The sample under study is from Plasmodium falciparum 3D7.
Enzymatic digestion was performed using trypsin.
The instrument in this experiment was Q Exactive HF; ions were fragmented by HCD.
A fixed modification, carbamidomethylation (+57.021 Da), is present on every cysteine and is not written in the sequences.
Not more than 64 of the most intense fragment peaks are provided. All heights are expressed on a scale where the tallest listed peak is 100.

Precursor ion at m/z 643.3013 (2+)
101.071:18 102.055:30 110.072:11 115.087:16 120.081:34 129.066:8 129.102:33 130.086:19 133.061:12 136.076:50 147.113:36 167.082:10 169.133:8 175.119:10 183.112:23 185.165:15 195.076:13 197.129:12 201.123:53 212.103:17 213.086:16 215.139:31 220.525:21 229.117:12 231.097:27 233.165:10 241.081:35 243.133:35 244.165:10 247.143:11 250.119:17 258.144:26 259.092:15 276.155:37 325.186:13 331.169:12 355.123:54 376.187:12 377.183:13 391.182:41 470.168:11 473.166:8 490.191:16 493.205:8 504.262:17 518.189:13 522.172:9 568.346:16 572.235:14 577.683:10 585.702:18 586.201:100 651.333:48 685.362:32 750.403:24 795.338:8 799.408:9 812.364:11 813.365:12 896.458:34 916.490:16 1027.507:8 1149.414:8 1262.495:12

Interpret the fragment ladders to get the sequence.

With a charge of 2+, the precursor at m/z 643.3013 amounts to 1284.588 Da as a neutral molecule.

y ions read from the C-terminal end; the starting point is water plus a proton (19.018):
y1 147.113: +128.095 = K
y2 276.155: +129.042 = E
y3 391.182: +115.027 = D
y4 504.262: +113.080 = L/I
y5 651.333: +147.071 = F
y6 750.403: +99.070 = V
y8 1027.507: +277.104 = tentatively N + Y, order unknown
Taking the last y ion from MH+ leaves 258.09 = perhaps E + E

Sequence with mass gaps: (258.09 Da)(277.104 Da)VFLDEK. Any L could be I.

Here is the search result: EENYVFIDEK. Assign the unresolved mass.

258.09 Da is EE, whose residues add up to 258.085.
277.104 Da is NY, whose residues add up to 277.106.
Peptide mass: 1284.587 Da (calculated).

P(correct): 99%
Assigned peaks:
| m/z | ion |
|---|---|
| 355.123 | b3-H2O+ |
| 201.123 | int ID-CO |
| 136.076 | imm(Y) |
| 651.333 | y5+ |
| 391.182 | y3+ |
| 276.155 | y2+ |
| 147.113 | y1+ |
| 241.081 | b2-H2O+ |
| 120.081 | imm(F) |
| 129.102 | y1-H2O+ |
| 102.055 | a1+ |
| 231.097 | a2+ |
| 258.144 | y2-H2O+ |
| 750.403 | y6+ |
| 130.086 | y1-NH3+ |
| 504.262 | y4+ |
| 259.092 | b2+ |
| 518.189 | b4-H2O+ |
| 377.183 | int NYV |
| 376.187 | int FID |
| 229.117 | int ID |
| 247.143 | int VF |
| 1027.507 | y8+ |